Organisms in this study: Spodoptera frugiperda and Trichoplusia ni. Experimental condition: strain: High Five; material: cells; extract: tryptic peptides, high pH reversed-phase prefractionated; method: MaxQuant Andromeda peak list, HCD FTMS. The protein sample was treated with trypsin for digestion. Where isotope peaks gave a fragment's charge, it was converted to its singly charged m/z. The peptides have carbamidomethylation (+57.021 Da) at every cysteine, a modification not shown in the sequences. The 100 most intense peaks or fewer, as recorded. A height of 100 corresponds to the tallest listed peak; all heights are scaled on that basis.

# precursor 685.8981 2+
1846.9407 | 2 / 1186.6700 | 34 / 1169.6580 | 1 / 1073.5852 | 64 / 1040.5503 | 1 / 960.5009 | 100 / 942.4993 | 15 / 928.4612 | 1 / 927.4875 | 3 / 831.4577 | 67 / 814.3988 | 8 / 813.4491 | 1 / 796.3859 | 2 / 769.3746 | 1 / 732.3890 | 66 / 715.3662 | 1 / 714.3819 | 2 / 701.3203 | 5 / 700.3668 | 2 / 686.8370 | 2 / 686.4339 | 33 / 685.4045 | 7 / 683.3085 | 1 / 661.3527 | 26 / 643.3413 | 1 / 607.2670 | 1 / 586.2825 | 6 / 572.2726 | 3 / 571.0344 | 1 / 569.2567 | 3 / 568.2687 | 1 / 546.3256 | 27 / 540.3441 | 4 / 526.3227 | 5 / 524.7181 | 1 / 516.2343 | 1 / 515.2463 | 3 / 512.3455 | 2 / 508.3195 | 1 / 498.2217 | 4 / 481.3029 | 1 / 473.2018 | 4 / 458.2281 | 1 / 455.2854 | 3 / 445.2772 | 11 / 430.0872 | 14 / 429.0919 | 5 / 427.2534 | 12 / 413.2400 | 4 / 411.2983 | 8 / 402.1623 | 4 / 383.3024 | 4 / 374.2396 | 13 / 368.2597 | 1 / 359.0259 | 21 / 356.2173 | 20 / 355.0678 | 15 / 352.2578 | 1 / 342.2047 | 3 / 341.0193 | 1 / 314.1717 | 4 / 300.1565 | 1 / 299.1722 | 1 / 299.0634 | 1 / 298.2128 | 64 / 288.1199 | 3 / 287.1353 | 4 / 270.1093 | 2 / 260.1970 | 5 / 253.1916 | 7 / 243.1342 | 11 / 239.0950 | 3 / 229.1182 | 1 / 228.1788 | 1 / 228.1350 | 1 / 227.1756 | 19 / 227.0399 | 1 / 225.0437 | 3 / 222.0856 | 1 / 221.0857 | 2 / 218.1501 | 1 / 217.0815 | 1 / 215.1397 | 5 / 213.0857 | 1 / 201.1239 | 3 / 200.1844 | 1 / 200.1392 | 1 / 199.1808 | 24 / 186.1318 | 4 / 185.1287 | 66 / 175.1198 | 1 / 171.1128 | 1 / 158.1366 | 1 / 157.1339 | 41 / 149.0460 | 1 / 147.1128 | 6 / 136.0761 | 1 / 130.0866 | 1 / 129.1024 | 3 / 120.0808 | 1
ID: AILLEVADTANIK 0.99
PTMs: none | Theoretical neutral mass: 1369.7817 Da | Error: -0.0 ppm | Backbone bonds with an ion: 11 of 12 | Source protein: Maternal protein tudor-like isoform X1 (LOC113498000, A0A7E5VZE7) | Protein positions: 1318-1330 | Protein's organism: Trichoplusia ni | Observed mass: 1369.782 Da
Interpreted peaks: 147.1128 (y1); 260.1970 (y2); 374.2396 (y3); 445.2772 (y4); 546.3256 (y5); 661.3527 (y6); 732.3890 (y7); 831.4577 (y8); 960.5009 (y9); 1073.5852 (y10); 1186.6700 (y11); 185.1287 (b2); 298.2128 (b3); 411.2983 (b4); 540.3441 (b5); 129.1024 (y1-H2O); 130.0866 (y1-NH3); 643.3413 (y6-H2O); 714.3819 (y7-H2O); 715.3662 (y7-NH3); 813.4491 (y8-H2O); 942.4993 (y9-H2O); 157.1339 (a2); 383.3024 (a4); 512.3455 (a5); 171.1128 (int(VA)); 199.1808 (int(IL-CO)); 200.1392 (int(NI-CO)); 201.1239 (int(EV-CO)); 215.1397 (int(LE-CO)); 217.0815 (int(DT)); 227.1756 (int(IL)); 228.1350 (int(NI)); 229.1182 (int(EV)); 243.1342 (int(LE)); 270.1093 (int(ADT-H2O)); 287.1353 (int(TAN)); 288.1199 (int(ADT)); 299.1722 (int(ANI)); 300.1565 (int(EVA)); 342.2047 (int(LEV)); 356.2173 (int(LLE)); 402.1623 (int(DTAN)); 413.2400 (int(LEVA)); 455.2854 (int(LLEV)); 158.1366 (a2 isotope); 186.1318 (b2 isotope); 200.1844 (int(IL-CO) isotope); 228.1788 (int(IL) isotope)